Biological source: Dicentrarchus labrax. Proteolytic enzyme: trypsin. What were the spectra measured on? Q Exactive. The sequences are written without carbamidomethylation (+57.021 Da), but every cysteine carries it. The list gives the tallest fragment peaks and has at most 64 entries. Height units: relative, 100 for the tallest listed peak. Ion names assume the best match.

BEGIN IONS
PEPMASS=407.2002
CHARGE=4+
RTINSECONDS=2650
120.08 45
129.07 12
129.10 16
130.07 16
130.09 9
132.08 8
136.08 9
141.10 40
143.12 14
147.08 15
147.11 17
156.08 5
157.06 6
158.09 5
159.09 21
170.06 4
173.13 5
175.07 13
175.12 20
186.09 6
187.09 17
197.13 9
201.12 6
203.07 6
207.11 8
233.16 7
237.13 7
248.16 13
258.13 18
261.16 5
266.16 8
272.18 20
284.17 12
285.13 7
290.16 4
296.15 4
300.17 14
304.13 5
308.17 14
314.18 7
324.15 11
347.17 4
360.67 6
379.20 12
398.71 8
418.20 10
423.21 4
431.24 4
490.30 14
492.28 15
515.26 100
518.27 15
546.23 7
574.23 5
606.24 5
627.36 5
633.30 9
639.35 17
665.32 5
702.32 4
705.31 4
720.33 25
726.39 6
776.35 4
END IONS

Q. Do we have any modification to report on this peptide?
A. No, there is none to report.

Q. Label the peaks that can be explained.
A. 120.08 -> Imm-F; 129.10 -> y1-H2O; 130.09 -> y1-NH3; 143.12 -> a2; 147.11 -> y1; 159.09 -> Imm-W; 266.16 -> y2-H2O; 284.17 -> y2; 290.16 -> b3-H2O; 308.17 -> b3; 360.67 -> y6(2+); 423.21 -> VHW internal; 431.24 -> y3; 518.27 -> y4; 633.30 -> y5; 665.32 -> b6; 702.32 -> y6-H2O; 720.33 -> y6; 776.35 -> b7-NH3

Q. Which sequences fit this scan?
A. AVHWNGQISDSFHK
Confidence in the match: 99%

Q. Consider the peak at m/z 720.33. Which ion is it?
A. mz=720.33; ion=y6; description=the last 6 residues (SDSFHK), charge 1+

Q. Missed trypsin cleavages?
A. Zero.